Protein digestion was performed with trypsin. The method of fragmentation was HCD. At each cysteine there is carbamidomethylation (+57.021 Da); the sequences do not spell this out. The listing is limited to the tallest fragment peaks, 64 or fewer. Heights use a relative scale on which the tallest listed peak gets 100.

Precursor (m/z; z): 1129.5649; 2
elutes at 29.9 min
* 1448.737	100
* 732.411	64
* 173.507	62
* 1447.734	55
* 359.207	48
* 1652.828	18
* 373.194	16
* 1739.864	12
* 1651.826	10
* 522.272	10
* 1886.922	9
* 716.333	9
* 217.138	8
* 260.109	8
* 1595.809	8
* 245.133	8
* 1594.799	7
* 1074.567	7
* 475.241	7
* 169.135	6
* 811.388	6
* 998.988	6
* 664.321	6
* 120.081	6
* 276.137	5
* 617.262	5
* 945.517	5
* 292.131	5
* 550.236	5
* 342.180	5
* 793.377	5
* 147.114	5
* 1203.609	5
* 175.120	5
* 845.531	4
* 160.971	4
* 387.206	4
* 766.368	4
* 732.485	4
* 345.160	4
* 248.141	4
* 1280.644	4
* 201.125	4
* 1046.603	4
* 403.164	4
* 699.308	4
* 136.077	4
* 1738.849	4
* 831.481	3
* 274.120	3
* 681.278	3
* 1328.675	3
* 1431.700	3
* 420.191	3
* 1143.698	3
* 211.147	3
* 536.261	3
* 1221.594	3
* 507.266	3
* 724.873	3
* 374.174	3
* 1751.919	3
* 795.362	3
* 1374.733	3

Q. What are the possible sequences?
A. LMQFSGFPFEENVPLYPSR - 0.99

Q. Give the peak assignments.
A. 175.120 [y1 +R]; 359.207 [y3 +PS]; 522.272 [y4 +Y]; 732.411 [y6 +PL]; 831.481 [y7 +V]; 945.517 [y8 +N]; 1074.567 [y9 +E]; 1203.609 [y10 +E]; 1447.734 [y12 +PF]; 1594.799 [y13 +F]; 1651.826 [y14 +G]; 1738.849 [y15 +S]; 245.133 [b2 +LM]; 373.194 [b3 +Q]; 664.321 [b6 +FSG]; 811.388 [b7 +F]; 342.180 [y3-NH3]; 998.988 [y17-NH3++]; 793.377 [b7-H2O]; 217.138 [a2]; 211.147 [int PL]; 248.141 [int QF-CO]; 260.109 [int MQ]; 274.120 [int FSG-H2O]; 276.137 [int QF]; 292.131 [int FSG]; 374.174 [int PFE]; 420.191 [int QFSG]; 617.262 [int PFEEN]; 716.333 [int PFEENV]; 120.081 [F immonium]; 136.077 [Y immonium]; 1595.809 [y13 M+1]; 1652.828 [y14 M+1]

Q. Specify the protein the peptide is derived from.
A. Thiol-specific monooxygenase (FMO1, P38866), residues 71 to 89.

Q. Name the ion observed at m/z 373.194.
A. m/z 373.194 corresponds to b3, i.e. the first 3 residues (LMQ), charge 1+.

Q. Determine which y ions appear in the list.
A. y1, y3, y4, y6, y7, y8, y9, y10, y12, y13, y14 and y15.